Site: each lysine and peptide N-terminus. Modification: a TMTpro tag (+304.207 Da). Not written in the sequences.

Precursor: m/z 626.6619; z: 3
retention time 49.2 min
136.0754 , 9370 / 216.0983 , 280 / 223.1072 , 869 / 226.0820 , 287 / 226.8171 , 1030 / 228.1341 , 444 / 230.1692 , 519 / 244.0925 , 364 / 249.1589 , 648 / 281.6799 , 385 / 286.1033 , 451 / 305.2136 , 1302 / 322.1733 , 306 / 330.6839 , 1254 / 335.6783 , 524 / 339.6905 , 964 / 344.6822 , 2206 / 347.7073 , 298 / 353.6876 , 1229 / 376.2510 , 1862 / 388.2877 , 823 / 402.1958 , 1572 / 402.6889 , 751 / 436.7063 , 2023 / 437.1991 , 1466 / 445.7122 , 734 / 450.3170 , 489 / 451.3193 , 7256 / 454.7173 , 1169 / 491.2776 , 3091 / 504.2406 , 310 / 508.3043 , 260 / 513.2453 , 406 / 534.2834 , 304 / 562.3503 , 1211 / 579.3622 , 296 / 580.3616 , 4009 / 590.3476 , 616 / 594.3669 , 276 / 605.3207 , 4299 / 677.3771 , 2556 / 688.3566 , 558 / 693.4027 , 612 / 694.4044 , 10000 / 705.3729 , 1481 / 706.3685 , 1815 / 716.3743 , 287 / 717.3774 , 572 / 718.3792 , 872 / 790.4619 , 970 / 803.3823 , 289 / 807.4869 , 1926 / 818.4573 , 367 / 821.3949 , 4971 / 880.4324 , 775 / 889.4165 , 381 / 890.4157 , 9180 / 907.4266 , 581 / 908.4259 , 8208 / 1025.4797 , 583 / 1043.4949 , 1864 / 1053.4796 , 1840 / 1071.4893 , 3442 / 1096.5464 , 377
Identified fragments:
- 136.0754: immonium Y
- 216.0983: int NT
- 226.0820: int NE-18
- 228.1341: int IN
- 244.0925: int NE
- 281.6799: y2-18^2
- 305.2136: whole tag
- 347.7073: y3^2
- 376.2510: b1
- 451.3193: y1
- 491.2776: b2
- 562.3503: y2-18
- 580.3616: y2
- 605.3207: b3
- 677.3771: y3-17
- 688.3566: b4-18
- 694.4044: y3
- 706.3685: b4
- 790.4619: y4-17
- 803.3823: b5-18
- 807.4869: y4
- 821.3949: b5
- 880.4324: a6
- 890.4157: b6-18
- 908.4259: b6
- 1043.4949: a7
- 1053.4796: b7-18
- 1071.4893: b7
Rank 1: ADNTDSYINEK
Estimated confidence: 99%
Alternative assignments: none
Modifications: only the fixed ones; Elemental formula: C68[13C]14H130N16[15N]4O29; Calculated monoisotopic mass: 1876.9664 Da; Error: -1.3 ppm; Share of listed intensity explained: 75%; Backbone bonds with an ion: 10 of 10; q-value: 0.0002; Organism: Bdellovibrio bacteriovorus; Precursor neutral mass: 1876.964 Da; Order taken from the database: none

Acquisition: The biological material was derived from Bdellovibrio bacteriovorus HD100. Proteins were digested with trypsin. Note that the instrument was Orbitrap Fusion Lumos.